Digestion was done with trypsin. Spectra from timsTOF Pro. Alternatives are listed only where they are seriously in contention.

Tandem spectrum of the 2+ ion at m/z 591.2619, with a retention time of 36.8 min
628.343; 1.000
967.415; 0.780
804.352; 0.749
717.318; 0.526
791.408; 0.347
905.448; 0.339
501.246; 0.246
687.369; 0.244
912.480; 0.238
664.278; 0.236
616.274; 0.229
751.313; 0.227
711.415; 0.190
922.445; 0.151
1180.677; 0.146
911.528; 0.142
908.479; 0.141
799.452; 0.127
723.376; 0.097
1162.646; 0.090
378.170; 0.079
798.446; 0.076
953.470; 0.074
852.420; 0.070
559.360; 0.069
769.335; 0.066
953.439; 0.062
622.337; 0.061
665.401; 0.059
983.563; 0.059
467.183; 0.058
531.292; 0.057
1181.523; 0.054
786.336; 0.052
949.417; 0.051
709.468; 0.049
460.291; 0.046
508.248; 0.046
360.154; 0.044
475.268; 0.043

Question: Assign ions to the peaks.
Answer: y3 (501.246) | y4 (616.274) | y5 (717.318) | y6 (804.352) | y7 (967.415) | b3 (378.170) | y6-H2O (786.336) | b3-H2O (360.154)

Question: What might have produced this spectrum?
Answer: DVYSTDYYR (0.99)

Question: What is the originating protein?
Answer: BDNF/NT-3 growth factors receptor (NTRK2, Q16620), residues 700 to 708; the same sequence is also encoded elsewhere (other genes: 1).

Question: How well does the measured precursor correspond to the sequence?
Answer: From the calculated m/z, 591.2591, an error of +4.7 ppm follows.

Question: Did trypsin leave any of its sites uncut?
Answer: Zero.